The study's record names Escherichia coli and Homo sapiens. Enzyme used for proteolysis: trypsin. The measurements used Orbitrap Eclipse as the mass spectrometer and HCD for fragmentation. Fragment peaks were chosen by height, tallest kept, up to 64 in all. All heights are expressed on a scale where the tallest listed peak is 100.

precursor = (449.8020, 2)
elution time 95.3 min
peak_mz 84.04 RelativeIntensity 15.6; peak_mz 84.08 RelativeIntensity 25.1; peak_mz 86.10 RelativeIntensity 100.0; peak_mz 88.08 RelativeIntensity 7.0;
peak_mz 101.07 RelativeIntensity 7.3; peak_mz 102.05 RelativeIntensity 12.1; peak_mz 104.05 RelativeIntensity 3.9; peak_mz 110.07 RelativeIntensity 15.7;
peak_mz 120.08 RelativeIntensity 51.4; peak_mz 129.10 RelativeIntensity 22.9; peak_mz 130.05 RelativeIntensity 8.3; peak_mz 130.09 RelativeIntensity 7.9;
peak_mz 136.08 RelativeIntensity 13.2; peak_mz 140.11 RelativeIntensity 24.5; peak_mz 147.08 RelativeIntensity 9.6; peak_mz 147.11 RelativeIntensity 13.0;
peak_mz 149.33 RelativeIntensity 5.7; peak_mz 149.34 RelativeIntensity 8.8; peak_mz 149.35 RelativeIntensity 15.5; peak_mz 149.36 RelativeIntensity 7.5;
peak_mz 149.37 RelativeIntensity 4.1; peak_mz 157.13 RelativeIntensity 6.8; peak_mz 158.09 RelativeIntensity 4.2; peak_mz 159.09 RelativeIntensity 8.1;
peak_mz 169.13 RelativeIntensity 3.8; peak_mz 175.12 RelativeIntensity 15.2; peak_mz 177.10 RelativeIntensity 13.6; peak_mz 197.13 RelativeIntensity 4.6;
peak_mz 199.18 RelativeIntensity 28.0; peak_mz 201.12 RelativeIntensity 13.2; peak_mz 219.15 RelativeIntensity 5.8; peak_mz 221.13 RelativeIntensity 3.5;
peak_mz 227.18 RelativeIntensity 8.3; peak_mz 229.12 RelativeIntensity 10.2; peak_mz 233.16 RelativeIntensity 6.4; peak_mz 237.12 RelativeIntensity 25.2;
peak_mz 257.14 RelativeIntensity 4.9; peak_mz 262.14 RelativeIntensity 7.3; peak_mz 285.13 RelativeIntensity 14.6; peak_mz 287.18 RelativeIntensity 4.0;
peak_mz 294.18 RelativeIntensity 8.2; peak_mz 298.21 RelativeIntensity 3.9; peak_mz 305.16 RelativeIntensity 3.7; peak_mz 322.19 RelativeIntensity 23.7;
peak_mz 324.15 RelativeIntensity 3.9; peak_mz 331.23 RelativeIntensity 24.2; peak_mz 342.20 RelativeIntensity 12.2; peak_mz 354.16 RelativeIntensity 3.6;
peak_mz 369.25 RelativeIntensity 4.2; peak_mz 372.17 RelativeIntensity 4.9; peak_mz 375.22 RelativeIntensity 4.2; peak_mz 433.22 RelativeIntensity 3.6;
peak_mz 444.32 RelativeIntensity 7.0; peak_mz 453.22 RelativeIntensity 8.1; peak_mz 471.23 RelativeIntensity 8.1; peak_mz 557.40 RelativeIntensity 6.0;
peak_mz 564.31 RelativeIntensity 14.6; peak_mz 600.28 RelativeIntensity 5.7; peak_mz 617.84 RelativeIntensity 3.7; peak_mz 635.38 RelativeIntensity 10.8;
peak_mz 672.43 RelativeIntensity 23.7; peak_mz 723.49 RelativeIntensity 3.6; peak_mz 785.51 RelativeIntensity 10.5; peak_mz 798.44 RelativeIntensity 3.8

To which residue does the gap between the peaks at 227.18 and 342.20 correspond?
Spacing 115.02 -> aspartate (D), residue mass 115.03.

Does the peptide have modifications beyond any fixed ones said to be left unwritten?
Yes. On the peptide: propionylation on K6.

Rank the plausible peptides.
ILDLIK[Propionyl]K, 0.90

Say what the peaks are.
{"84.08": "imm(K-NH3)", "86.10": "imm(L/I)", "129.10": "y1-H2O", "130.09": "y1-NH3", "147.11": "y1", "199.18": "a2", "227.18": "b2", "331.23": "y2", "342.20": "b3", "444.32": "y3", "557.40": "y4", "672.43": "y5", "785.51": "y6"}

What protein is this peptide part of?
Probable ATP-dependent RNA helicase DDX6 (DDX6, P26196, Homo sapiens), residues 226 to 232 (shared; other genes: 2).

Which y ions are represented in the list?
y1, y2, y3, y4, y5 and y6.

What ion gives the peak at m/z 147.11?
m/z 147.11 represents y1, namely the last residue (K), charge 1+.